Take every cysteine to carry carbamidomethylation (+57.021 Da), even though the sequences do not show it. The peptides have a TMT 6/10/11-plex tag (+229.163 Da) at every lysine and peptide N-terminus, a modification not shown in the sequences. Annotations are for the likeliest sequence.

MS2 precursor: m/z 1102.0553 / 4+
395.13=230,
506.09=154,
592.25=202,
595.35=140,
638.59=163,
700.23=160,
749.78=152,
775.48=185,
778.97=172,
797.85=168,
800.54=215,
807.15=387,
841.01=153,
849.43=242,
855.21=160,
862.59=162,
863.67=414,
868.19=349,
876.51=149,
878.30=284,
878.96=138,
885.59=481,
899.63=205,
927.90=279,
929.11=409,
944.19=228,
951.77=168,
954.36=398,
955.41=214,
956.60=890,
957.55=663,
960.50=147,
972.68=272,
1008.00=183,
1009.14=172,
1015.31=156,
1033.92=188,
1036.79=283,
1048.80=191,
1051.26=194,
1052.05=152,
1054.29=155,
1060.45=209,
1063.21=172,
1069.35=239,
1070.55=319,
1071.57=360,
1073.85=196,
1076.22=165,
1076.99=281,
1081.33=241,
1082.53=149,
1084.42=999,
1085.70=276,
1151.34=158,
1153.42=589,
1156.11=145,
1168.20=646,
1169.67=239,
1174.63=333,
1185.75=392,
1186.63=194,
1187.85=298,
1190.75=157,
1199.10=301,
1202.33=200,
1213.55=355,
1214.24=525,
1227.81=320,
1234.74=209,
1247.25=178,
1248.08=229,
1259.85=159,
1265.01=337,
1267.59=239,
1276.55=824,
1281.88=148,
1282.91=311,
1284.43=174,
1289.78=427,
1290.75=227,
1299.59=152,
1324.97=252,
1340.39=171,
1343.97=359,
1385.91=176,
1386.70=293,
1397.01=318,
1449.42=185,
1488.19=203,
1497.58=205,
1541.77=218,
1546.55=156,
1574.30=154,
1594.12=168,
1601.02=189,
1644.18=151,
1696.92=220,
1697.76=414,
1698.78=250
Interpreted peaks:
885.59: y6
972.68: y7 +S
1085.70: y8 +I
1199.10: y20²⁺
1247.25: y21²⁺ +P
1340.39: y23²⁺ +EG
1397.01: y24²⁺ +L
592.25: b3 +CSD
954.36: b7
1497.58: b12
807.15: b13²⁺ +D
863.67: b14²⁺ +L
927.90: b15²⁺ +E
956.60: b16²⁺ +G
778.97: b20³⁺
1343.97: b36³⁺
1169.67: y9-NH3
955.41: b7 isotope
Proposed sequence: CSDAAGYPHATHDLEGPPLDAYSIQGQHTISPLDLAK isolated at M+1
Conf.: fairly confident
Modified residues: only the fixed ones
Theoretical neutral mass: 4403.1898 Da
Matched intensity: 22%
Cleavages seen: 13 of 36
Protein's organism: Homo sapiens

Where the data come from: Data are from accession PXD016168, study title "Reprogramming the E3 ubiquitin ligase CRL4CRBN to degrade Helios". Species: Homo sapiens. For digestion, trypsin was used. Acquired on Orbitrap Fusion Lumos with CID. Fragment masses are of low resolution, good to about 0.5 m/z.